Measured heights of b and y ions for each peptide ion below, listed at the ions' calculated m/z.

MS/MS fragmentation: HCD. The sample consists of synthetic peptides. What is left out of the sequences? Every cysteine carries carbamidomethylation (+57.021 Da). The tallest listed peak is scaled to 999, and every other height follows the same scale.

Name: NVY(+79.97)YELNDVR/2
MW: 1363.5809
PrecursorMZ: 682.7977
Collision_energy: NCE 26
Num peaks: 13
175.119 160 y1
214.119 310 b2
274.187 260 y2
389.214 40 y3
457.148 250 b3
503.257 130 y4
616.341 190 y5
620.212 40 b4
625.776 130 y9 2+
745.384 180 y6
749.254 30 b5
908.447 490 y7
1151.477 999 y8

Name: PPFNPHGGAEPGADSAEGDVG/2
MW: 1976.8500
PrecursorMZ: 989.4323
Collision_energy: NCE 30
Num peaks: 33
175.108 30 y2
342.181 30 b3
456.224 140 b4
476.199 40 y5
502.733 70 b10 2+
547.236 20 y6
551.259 40 b11 2+
553.277 10 b5
579.770 80 b12 2+
615.289 110 b13 2+
634.268 20 y7
672.802 290 b14 2+
690.336 170 b6
716.318 260 b15 2+
747.357 60 b7
751.837 160 b16 2+
804.379 30 b8
816.358 290 b17 2+
844.869 100 b18 2+
875.416 140 b9
902.382 809 b19 2+
951.916 90 b20 2+
974.406 250 y11
1004.458 999 b10
1101.511 20 b11
1158.533 50 b12
1229.570 110 b13
1288.529 10 y15
1344.597 110 b14
1431.629 40 b15
1502.666 50 b16
1522.641 10 y17
1631.708 10 b17

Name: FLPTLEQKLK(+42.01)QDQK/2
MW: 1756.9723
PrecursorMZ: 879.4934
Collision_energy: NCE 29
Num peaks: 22
147.113 30 y1
261.160 70 b2
275.171 140 y2
390.198 60 y3
459.260 30 b4
518.257 50 y4
650.367 60 y10 2+
688.362 100 y5
700.891 30 y11 2+
701.387 40 b6
749.417 999 y12 2+
801.446 90 y6
805.959 40 y13 2+
929.541 60 y7
1057.600 70 y8
1070.625 20 b9
1186.643 110 y9
1240.730 20 b10
1299.727 50 y10
1400.774 30 y11
1483.816 10 b12
1497.827 110 y12

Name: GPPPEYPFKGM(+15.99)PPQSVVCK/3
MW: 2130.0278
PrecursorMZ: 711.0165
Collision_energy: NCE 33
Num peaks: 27
136.075 40 imm Y
147.113 60 y1
155.081 999 b2
252.134 180 b3
307.143 410 y2
349.187 10 b4
406.212 200 y3
409.215 30 y7 2+
457.742 170 y8 2+
478.230 10 b5
505.280 40 y4
592.312 110 y5
623.818 30 y11 2+
641.293 30 b6
697.352 10 y12 2+
720.371 30 y6
745.878 180 y13 2+
817.424 110 y7
827.410 140 y14 2+
891.931 30 y15 2+
914.476 559 y8
940.458 300 y16 2+
988.984 549 y17 2+
1061.512 10 y9
1118.533 100 y10
1246.628 10 y11
1490.749 40 y13

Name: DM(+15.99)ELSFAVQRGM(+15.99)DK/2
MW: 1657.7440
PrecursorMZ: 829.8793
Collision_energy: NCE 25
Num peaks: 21
147.113 357 y1
262.140 178 y2
263.070 500 b2
392.112 999 b3
466.197 178 y4
505.196 428 b4
592.228 178 b5
622.298 214 y5
634.327 250 y11 2+
698.848 285 y12 2+
739.297 107 b6
750.356 428 y6
772.366 999 y13 2+
810.334 143 b7
849.425 357 y7
909.402 107 b8
920.462 535 y8
1067.530 571 y9
1154.562 785 y10
1267.646 178 y11
1512.646 178 b13

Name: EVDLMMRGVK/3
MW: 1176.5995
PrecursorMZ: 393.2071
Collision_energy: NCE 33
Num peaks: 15
147.113 380 y1
229.118 290 b2
230.156 30 y4 2+
246.181 30 y2
295.676 180 y5 2+
303.203 60 y3
361.196 689 y6 2+
417.738 370 y7 2+
459.304 110 y4
475.252 490 y8 2+
524.786 20 y9 2+
590.344 679 y5
721.385 999 y6
834.469 40 y7
949.496 30 y8